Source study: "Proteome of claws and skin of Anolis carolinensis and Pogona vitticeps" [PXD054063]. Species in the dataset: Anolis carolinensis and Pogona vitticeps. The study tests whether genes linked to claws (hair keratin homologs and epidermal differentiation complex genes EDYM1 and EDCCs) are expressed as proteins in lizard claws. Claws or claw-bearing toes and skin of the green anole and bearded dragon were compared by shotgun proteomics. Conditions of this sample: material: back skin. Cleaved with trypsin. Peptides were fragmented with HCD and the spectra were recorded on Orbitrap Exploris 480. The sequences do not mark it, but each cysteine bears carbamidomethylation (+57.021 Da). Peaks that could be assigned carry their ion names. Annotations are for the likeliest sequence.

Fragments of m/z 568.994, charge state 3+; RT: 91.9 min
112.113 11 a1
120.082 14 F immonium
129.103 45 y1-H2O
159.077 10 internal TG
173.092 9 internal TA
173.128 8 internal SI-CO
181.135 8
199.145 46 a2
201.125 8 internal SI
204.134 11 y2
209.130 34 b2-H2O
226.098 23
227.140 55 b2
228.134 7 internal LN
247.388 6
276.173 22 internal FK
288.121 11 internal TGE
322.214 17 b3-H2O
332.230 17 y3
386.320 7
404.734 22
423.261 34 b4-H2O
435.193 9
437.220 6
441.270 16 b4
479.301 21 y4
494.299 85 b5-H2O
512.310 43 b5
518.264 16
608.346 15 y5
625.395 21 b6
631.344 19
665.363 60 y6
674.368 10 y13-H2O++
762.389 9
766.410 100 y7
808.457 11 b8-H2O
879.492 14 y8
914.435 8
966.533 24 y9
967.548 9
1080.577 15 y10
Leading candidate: (+26.02)-LSITALNSLTGEFKGK
Assignment confidence: 0.90
Also possible: nothing close
Monoisotopic mass: 1703.9458 Da
Explained intensity: 85%
Backbone bonds with an ion: 12 of 15
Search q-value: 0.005
Protein match: Creatine kinase M-type (CKM, A0A6J0T6F6)
Protein positions: 157-172
Protein's organism: Pogona vitticeps
Order not shown by the fragments: L1-S2, I3-T4, G15-K16